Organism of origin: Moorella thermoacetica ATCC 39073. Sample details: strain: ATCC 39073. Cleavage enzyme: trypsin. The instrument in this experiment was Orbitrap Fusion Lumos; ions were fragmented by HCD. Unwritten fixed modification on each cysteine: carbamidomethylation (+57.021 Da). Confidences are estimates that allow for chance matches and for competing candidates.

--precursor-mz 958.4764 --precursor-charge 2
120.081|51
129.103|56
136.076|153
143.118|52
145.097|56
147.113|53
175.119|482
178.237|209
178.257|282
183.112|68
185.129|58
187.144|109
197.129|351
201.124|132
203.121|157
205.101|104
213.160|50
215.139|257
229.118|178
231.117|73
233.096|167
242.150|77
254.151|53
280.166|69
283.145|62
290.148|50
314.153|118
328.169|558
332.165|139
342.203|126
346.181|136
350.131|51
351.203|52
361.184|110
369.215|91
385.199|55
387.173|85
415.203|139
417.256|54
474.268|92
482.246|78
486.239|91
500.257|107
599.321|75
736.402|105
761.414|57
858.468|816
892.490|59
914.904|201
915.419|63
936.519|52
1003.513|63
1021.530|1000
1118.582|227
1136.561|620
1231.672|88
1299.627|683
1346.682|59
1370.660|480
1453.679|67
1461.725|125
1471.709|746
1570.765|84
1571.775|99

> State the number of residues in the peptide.
17 residues long.

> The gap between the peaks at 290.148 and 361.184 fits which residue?
The interval measures 71.036 and matches alanine (A), residue mass 71.037.

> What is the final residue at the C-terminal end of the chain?
R, arginine.

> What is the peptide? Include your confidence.
ITMVTAYDYPSSLLADR (prob. 99%)

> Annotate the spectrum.
1021.53 is y9, 858.47 is y8, 1471.71 is y13, 1299.63 is y11, 1136.56 is y10, 328.17 is b3-H2O, 175.12 is y1, 1370.66 is y12, 197.13 is b2-H2O, 215.14 is b2, 233.10 is internal TM, 203.12 is internal MV-CO, 136.08 is immonium Y, 332.17 is internal TMV, 346.18 is b3, 201.12 is internal VT, 314.15 is internal TMV-H2O, 361.18 is y3, 187.14 is a2, 205.10 is internal TM-CO, 1571.78 is y14 13C, 474.27 is y4, 1570.77 is y14, 599.32 is b6-H2O, 231.12 is internal MV, 183.11 is internal VT-H2O, 1003.51 is y9-H2O, 185.13 is internal LA, 761.41 is y7, 290.15 is y2